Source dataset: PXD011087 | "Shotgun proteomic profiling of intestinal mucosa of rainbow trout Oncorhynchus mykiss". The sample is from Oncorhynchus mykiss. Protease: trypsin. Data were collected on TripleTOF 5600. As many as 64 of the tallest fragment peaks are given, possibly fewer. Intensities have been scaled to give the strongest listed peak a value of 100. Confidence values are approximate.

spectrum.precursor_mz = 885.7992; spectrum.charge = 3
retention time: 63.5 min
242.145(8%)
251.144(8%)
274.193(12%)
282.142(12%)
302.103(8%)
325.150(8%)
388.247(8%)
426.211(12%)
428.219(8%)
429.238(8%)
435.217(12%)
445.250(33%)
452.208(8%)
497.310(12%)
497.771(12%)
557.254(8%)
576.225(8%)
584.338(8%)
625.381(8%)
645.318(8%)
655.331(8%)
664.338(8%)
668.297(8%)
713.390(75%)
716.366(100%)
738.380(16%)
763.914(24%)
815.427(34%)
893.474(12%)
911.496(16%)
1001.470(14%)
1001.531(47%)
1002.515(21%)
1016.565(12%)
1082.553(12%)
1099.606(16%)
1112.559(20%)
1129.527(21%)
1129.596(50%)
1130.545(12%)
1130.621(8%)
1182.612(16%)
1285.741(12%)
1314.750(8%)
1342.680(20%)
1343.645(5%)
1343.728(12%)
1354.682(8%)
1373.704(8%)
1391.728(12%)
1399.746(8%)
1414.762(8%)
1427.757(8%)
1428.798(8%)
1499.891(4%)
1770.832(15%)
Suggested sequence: RLQVTDPTTSTLNVQWVAAEGNVR (prob. 0.90)
Calculated mass: 2654.3776 Da; Error: -0.7 ppm; Bond coverage: 10 of 23; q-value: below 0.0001; Protein match: Collagen alpha-1(XII) chain (LOC110498058, A0A8C7NZF2); Taxon: Oncorhynchus mykiss; Measured neutral mass: 2654.376 Da; Order not shown by the fragments: R1-V4, T5-D6, P7-T8, T9-L12, A18-E20, G21-R24
Fragment matches:
| m/z | ion |
|---|---|
| 445.250 | y4 |
| 716.366 | y7 |
| 815.427 | y8 |
| 1001.531 | y9 |
| 1129.596 | y10 |
| 1342.680 | y12 |
| 497.310 | b4 |
| 713.390 | b6 |
| 911.496 | b8 |
| 1427.757 | b13 |
| 763.914 | b14++ |
| 428.219 | y4-NH3 |
| 1112.559 | y10-NH3 |
| 893.474 | b8-H2O |
| 497.771 | b9-H2O++ |
| 1082.553 | b10-NH3 |
| 1182.612 | b11-H2O |
| 1399.746 | a13 |